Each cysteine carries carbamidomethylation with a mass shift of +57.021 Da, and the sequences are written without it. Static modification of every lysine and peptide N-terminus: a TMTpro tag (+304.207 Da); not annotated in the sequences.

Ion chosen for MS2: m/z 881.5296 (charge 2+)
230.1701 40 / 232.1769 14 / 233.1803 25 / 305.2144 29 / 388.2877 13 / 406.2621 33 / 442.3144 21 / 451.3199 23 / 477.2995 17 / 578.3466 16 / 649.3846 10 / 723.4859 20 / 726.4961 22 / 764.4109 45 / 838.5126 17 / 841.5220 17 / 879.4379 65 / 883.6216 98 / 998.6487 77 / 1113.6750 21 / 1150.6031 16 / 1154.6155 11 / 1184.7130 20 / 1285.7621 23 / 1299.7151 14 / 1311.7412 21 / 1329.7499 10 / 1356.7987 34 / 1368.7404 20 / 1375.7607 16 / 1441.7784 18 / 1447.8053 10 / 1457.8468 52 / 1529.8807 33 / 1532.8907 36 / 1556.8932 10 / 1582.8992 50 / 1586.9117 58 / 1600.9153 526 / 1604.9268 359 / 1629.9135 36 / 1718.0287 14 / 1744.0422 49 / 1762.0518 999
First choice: TATADDKK
Certainty: almost certain, 99%
Other contenders: none found
Elemental formula: C58[13C]21H135N13[15N]6O24; Monoisotopic mass: 1761.0454 Da; Precursor error: -0.4 ppm; Intensity explained: 50%; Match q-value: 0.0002; Observed mass: 1761.045 Da
Peak assignments:
- 305.2144: whole tag
- 406.2621: b1+
- 451.3199: y1+
- 477.2995: b2+
- 578.3466: b3+
- 649.3846: b4+
- 764.4109: b5+
- 879.4379: b6+
- 883.6216: y2+
- 998.6487: y3+
- 1113.6750: y4+
- 1184.7130: y5+
- 1285.7621: y6+
- 1311.7412: b7+
- 1356.7987: y7+
- 1762.0518: parent+

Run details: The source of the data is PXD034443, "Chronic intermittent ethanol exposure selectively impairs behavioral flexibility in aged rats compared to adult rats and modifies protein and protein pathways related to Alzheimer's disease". Biological source: Rattus norvegicus. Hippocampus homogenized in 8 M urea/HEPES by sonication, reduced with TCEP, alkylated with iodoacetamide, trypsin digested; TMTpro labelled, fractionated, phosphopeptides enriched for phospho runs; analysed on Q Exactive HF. Recorded for this sample: material: hippocampus; time: aged (70 weeks old at start); tmt mix: ethanol gavage and water gavage rats; fraction: 4. Digestion of the proteins employed trypsin. MS used: Q Exactive HF.